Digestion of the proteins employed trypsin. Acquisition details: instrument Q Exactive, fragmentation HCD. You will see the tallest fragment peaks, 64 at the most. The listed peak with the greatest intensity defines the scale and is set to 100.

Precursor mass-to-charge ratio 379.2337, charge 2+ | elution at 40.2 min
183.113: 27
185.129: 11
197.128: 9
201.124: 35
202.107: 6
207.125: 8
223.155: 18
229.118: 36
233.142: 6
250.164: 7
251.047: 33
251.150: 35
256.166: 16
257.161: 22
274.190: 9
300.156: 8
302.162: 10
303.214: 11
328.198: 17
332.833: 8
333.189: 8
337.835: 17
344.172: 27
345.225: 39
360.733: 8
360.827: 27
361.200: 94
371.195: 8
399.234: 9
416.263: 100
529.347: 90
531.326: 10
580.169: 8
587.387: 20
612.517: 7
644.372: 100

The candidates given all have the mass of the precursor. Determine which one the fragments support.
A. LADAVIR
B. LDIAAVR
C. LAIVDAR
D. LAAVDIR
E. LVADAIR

Answer B: LDIAAVR. How many b and y ions match? 4 for A, 6 for B, 2 for C, 3 for D and 1 for E.

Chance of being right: 99%
Peak annotations: y4 at 416.263; y6 at 644.372; y5 at 529.347; y3 at 345.225; b2 at 229.118; a2 at 201.124; y2-NH3 at 257.161; y3-NH3 at 328.198; IAA internal at 256.166; IA internal at 185.129; y4-NH3 at 399.234; y2 at 274.190; DIAA internal at 371.195; DIA internal at 300.156